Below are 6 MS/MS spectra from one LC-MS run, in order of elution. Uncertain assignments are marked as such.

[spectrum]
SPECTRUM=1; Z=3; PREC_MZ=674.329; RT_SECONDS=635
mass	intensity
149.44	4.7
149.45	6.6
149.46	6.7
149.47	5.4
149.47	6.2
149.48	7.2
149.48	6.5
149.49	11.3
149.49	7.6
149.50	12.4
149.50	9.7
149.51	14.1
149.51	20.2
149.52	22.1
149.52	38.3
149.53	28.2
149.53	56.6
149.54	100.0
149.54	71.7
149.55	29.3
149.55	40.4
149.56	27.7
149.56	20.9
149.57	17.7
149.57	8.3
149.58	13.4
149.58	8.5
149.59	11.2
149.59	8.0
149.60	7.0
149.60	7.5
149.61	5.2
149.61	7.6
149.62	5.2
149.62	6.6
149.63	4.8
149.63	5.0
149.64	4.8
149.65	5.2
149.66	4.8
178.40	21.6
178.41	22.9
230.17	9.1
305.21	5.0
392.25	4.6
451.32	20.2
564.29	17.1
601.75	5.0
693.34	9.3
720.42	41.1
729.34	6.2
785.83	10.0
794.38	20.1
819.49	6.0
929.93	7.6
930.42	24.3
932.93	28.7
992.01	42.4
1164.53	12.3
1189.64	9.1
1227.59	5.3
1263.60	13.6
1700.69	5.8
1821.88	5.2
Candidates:
1) [TMTpro]-SGDETPGSEVPGDK[TMTpro] plus a potassium ion in place of a proton (+37.956 Da), site not determined (prob. 40%)
2) something else (prob. 60%)
Ion assignments: {"305.21": "cleaved tag", "392.25": "b1+", "451.32": "y1+", "564.29": "b3+", "693.34": "b4+", "720.42": "y4+", "729.34": "y11++", "794.38": "b5+", "819.49": "y5+", "1227.59": "y9+"}

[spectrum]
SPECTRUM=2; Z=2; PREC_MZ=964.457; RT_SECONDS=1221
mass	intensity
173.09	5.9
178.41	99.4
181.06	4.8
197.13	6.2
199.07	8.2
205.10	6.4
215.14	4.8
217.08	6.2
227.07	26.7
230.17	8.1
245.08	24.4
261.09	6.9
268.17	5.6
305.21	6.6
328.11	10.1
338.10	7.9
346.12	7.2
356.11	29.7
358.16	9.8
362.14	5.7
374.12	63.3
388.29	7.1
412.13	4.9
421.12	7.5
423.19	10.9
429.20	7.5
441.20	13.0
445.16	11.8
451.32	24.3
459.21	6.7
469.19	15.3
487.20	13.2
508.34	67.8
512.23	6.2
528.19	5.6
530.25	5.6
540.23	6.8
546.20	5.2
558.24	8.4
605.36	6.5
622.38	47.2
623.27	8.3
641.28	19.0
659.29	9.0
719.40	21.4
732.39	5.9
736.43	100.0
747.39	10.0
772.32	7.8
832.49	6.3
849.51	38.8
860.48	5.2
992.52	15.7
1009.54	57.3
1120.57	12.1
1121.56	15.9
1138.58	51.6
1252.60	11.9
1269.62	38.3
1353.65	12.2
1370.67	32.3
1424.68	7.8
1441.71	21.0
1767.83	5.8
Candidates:
1) EDEIATMEC[Carbamidomethyl]INNGK[TMTpro] (prob. 99%)
Ion assignments: {"173.09": "int AT", "217.08": "a2+", "227.07": "b2-H2O+", "245.08": "b2+", "261.09": "int ME", "305.21": "cleaved tag", "346.12": "a3+", "356.11": "b3-H2O+", "358.16": "int DEI", "362.14": "int TME", "374.12": "b3+", "421.12": "int MEC[Carbamidomethyl]", "429.20": "int DEIA", "451.32": "y1+", "459.21": "a4+", "469.19": "b4-H2O+", "487.20": "b4+", "508.34": "y2+", "530.25": "a5+", "540.23": "b5-H2O+", "558.24": "b5+", "605.36": "y3-NH3+", "622.38": "y3+", "641.28": "b6-H2O+", "659.29": "b6+", "719.40": "y4-NH3+", "736.43": "y4+", "772.32": "b7-H2O+", "832.49": "y5-NH3+", "849.51": "y5+", "992.52": "y6-NH3+", "1009.54": "y6+", "1120.57": "y7-H2O+", "1121.56": "y7-NH3+", "1138.58": "y7+", "1252.60": "y8-NH3+", "1269.62": "y8+", "1353.65": "y9-NH3+", "1370.67": "y9+", "1424.68": "y10-NH3+", "1441.71": "y10+"}

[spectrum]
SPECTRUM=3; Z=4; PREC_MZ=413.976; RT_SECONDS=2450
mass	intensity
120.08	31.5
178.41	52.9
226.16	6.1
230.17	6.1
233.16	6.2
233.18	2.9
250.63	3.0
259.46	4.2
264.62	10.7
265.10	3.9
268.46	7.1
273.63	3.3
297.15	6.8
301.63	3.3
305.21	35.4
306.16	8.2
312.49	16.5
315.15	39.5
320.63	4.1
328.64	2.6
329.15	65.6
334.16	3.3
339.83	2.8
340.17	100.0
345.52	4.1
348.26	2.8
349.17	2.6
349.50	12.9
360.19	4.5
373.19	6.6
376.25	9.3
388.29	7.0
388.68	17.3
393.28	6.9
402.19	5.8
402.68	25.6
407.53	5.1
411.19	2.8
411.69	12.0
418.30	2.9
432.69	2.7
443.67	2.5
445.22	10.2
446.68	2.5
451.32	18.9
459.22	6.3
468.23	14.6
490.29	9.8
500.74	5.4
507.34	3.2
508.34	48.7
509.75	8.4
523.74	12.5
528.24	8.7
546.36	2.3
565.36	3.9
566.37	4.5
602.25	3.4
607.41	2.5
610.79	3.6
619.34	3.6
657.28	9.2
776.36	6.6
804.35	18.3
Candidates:
1) [TMTpro]-ANEFLEVGK[TMTpro] with a calcium ion in place of two protons (+37.947 Da) (unlocalised) (prob. 90%)
Ion assignments: {"120.08": "imm(F)", "226.16": "y1++", "305.21": "cleaved tag", "348.26": "a1+", "376.25": "b1+", "451.32": "y1+", "490.29": "b2+", "508.34": "y2+", "607.41": "y3+", "657.28": "b3+", "776.36": "a4+", "804.35": "b4+"}

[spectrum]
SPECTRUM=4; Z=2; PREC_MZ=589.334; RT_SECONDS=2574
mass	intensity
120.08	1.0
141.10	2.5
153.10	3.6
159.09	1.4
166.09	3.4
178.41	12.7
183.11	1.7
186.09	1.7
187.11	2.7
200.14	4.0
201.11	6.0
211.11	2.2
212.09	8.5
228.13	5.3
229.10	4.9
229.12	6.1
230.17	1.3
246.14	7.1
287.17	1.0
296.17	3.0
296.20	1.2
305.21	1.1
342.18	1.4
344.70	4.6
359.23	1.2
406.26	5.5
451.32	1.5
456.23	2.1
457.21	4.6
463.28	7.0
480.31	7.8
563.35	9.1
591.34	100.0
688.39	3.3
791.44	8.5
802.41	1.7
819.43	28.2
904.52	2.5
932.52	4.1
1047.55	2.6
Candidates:
1) [TMTpro]-TGQPMINL (prob. 99%)
Ion assignments: {"186.09": "int GQ", "201.11": "int PM-CO", "228.13": "y2-H2O+", "229.10": "int PM", "229.12": "y2-NH3+", "246.14": "y2+", "305.21": "cleaved tag", "342.18": "int PMI", "359.23": "y3+", "406.26": "b1+", "456.23": "int PMIN", "463.28": "b2+", "563.35": "a3+", "591.34": "b3+", "688.39": "b4+", "791.44": "a5+", "802.41": "b5-NH3+", "819.43": "b5+", "904.52": "a6+", "932.52": "b6+"}

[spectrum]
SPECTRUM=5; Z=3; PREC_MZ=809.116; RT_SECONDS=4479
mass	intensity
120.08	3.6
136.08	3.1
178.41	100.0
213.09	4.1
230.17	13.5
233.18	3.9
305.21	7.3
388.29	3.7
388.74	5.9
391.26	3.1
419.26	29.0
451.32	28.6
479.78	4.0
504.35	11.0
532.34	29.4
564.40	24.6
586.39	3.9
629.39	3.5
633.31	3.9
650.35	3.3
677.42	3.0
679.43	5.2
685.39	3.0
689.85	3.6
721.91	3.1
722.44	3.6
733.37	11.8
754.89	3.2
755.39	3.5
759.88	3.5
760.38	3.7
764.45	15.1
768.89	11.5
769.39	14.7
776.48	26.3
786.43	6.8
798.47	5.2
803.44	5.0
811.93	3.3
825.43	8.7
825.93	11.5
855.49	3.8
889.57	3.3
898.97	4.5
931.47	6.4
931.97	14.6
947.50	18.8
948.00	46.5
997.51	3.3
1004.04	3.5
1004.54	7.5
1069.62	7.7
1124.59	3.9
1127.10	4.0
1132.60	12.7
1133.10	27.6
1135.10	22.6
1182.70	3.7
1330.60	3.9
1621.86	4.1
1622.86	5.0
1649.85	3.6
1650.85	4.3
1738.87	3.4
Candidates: none found

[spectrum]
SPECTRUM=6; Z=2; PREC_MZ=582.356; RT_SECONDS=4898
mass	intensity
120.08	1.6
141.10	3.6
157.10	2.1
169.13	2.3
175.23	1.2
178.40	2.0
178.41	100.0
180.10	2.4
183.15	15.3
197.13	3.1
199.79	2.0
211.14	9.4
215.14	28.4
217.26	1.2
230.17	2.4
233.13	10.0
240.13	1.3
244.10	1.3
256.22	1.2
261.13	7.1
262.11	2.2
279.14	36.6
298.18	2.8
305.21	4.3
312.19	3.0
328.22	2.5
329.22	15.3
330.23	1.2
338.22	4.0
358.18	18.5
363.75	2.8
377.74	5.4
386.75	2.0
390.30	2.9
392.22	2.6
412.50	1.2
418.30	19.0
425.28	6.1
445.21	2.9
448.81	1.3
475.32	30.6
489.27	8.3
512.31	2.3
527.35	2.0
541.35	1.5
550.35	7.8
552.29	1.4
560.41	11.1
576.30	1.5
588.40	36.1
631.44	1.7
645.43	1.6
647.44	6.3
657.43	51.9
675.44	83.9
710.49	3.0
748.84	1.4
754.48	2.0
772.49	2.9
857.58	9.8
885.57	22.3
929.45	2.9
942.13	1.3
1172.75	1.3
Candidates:
1) [TMTpro]-LGISPLM[Oxidation]L (prob. 99%)
Ion assignments: {"183.15": "int PL-CO", "211.14": "int PL", "215.14": "y2-CH4SO+", "261.13": "y2-H2O+", "279.14": "y2+", "298.18": "int ISP", "305.21": "cleaved tag", "328.22": "y3-CH4SO+", "358.18": "int PLM[Oxidation]", "390.30": "a1+", "392.22": "y3+", "418.30": "b1+", "425.28": "y4-CH4SO+", "445.21": "int SPLM[Oxidation]", "475.32": "b2+", "489.27": "y4+", "512.31": "y5-CH4SO+", "550.35": "parent-CH4SO++", "560.41": "a3+", "576.30": "y5+", "588.40": "b3+", "647.44": "a4+", "657.43": "b4-H2O+", "675.44": "b4+", "754.48": "b5-H2O+", "772.49": "b5+", "857.58": "a6+", "885.57": "b6+"}

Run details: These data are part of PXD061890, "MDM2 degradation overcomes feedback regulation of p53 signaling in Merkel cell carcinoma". The sample under study is from Homo sapiens. Protease: trypsin. MS instrument: Orbitrap Fusion Lumos | fragmentation: HCD.